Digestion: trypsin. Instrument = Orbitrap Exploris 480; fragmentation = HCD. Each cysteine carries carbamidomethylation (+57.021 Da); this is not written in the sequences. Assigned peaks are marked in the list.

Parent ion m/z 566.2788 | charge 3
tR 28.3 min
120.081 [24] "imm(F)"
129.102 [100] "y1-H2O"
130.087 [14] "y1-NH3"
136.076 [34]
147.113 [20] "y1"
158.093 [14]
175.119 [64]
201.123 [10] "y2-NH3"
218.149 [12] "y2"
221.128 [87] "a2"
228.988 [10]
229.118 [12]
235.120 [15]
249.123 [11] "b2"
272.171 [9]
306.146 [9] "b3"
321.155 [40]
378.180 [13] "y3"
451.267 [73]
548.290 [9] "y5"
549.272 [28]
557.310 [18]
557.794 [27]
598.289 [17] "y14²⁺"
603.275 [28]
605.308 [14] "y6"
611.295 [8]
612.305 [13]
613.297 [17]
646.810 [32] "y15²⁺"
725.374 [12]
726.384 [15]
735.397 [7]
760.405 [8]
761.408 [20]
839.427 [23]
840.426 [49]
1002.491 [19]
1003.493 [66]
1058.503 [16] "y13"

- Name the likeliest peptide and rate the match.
  TFGVPHGGGGPGAGAVCAK
ID confidence: 99%

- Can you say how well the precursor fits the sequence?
  Theoretical m/z 566.2790; mass error -0.3 ppm.